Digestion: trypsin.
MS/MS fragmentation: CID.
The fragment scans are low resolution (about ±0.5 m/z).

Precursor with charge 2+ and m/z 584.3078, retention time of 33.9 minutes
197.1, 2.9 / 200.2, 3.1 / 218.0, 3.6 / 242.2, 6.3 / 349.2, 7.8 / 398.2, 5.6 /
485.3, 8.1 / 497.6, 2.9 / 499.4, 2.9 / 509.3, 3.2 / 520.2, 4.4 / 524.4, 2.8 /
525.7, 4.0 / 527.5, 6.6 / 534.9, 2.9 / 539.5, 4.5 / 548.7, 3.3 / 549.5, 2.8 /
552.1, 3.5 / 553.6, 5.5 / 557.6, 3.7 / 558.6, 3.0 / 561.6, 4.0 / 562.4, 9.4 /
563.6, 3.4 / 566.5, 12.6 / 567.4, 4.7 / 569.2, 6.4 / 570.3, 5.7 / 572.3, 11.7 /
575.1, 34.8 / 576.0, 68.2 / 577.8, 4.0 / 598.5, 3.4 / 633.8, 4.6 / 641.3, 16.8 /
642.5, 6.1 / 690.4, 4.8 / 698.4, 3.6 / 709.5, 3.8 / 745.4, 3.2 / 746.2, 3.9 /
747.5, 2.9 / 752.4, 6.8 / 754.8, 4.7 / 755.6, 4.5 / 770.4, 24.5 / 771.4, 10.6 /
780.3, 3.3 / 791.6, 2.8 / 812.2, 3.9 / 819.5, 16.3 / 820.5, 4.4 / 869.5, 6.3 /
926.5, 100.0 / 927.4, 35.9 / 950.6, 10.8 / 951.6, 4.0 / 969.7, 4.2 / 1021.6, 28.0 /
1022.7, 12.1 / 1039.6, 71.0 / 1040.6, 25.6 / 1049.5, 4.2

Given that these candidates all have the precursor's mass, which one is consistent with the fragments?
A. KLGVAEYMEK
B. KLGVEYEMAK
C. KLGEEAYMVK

B. Count of matched b and y ions: 10 for A, 15 for B and 8 for C.

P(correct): 99%
Interpreted peaks: 349.2 = y(3), 641.3 = y(5), 770.4 = y(6), 869.5 = y(7), 926.5 = y(8), 1039.6 = y(9), 242.2 = b(2), 690.4 = b(6), 819.5 = b(7), 950.6 = b(8), 1021.6 = b(9), 200.2 = y(2)-H2O, 752.4 = y(6)-H2O, 509.3 = b(5)-H2O, 499.4 = a(5), 575.1 = p-H2O^2, 642.5 = y(5) isotope, 771.4 = y(6) isotope, 820.5 = b(7) isotope, 927.4 = y(8) isotope, 951.6 = b(8) isotope, 1022.7 = b(9) isotope, 1040.6 = y(9) isotope